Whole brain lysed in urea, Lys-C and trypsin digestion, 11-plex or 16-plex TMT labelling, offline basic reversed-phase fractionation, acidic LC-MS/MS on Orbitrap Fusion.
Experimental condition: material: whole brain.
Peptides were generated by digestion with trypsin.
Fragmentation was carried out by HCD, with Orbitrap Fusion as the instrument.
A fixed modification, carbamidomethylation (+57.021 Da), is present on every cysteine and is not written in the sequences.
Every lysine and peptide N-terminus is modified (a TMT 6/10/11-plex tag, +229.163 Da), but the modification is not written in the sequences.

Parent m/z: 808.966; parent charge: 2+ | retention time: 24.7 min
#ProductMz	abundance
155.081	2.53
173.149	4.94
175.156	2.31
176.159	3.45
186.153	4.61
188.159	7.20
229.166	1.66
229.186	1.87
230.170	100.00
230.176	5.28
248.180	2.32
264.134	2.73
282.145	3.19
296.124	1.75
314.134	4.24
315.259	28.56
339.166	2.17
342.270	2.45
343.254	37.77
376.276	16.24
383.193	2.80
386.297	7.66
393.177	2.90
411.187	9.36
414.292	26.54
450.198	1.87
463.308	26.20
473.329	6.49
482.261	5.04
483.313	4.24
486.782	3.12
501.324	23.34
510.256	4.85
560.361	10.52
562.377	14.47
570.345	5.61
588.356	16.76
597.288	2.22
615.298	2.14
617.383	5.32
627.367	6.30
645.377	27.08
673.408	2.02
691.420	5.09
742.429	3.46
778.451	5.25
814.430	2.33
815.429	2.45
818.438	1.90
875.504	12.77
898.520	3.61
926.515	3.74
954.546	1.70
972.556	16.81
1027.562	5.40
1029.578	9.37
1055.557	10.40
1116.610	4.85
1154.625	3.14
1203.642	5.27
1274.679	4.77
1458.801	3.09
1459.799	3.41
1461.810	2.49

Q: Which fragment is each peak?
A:
| m/z | ion |
|---|---|
| 230.170 | intact tag |
| 343.254 | b1+ |
| 315.259 | a1+ |
| 645.377 | b5+ |
| 414.292 | b2+ |
| 463.308 | y2+ |
| 501.324 | b3+ |
| 972.556 | y7+ |
| 588.356 | b4+ |
| 376.276 | y1+ |
| 562.377 | y3+ |
| 875.504 | y6+ |
| 560.361 | a4+ |
| 1055.557 | b9+ |
| 1029.578 | y8+ |
| 411.187 | int. PPSE |
| 386.297 | a2+ |
| 473.329 | a3+ |
| 627.367 | b5-H2O+ |
| 570.345 | b4-H2O+ |
| 1027.562 | a9+ |
| 617.383 | a5+ |
| 1203.642 | y10+ |
| 778.451 | y5+ |
| 691.420 | y4+ |
| 510.256 | int. PPSEV |
| 1116.610 | y9+ |
| 1274.679 | y11+ |
| 314.134 | int. PSE |
| 483.313 | b3-H2O+ |
| 926.515 | b8+ |
| 898.520 | a8+ |
| 742.429 | b6+ |
| 282.145 | int. PPS |
| 1154.625 | b10+ |
| 486.782 | y7++ |
| 264.134 | int. PPS-H2O |
| 155.081 | int. GP |
| 597.288 | int. PPSEVS |
| 339.166 | int. SGPP |
| 673.408 | y4-H2O+ |
| 296.124 | int. PSE-H2O |
| 954.546 | y7-H2O+ |

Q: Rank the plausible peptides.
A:
1. LASSGPPSEVSK [0.99]